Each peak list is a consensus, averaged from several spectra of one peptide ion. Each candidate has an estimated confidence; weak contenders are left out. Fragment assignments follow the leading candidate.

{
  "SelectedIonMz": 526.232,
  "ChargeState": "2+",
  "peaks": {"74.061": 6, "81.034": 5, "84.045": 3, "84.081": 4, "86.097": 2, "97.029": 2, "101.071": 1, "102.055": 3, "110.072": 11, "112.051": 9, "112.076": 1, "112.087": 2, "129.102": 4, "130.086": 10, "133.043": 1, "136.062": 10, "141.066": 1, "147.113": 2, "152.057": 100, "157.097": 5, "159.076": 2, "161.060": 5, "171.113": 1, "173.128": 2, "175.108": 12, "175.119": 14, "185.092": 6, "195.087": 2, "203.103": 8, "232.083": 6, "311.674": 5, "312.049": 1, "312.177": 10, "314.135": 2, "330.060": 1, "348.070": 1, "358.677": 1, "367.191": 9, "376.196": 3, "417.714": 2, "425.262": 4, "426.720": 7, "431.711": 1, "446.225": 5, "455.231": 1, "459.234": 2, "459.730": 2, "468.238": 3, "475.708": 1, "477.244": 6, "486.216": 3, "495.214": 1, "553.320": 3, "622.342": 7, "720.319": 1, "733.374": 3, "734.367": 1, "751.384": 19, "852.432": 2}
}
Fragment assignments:
mz,ion
175.12,y1
312.18,y2
425.26,y3
553.32,y4
720.32,y5
475.71,y7++
203.10,b2
622.34,y5-H3PO4
311.67,y5-H3PO4++
751.38,y6-H3PO4
376.20,y6-H3PO4++
852.43,y7-H3PO4
426.72,y7-H3PO4++
185.09,b2-H2O
314.14,b3-H2O
74.06,a1
175.11,a2
477.24,precursor-H3PO4++
84.05,imm. E-H2O
86.10,imm. L/I
101.07,imm. Q
102.06,imm. E
110.07,imm. H
112.09,imm. R-NH3
Hits:
- TTES(ph)QIHR: confident
Elemental formula: C39H67N14O18P
Monoisotopic mass: 1050.4495 Da
Bonds covered: 7 of 7
Residues the ladder does not order: none

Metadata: The sample material stems from Escherichia coli. Which fragmentation method? HCD.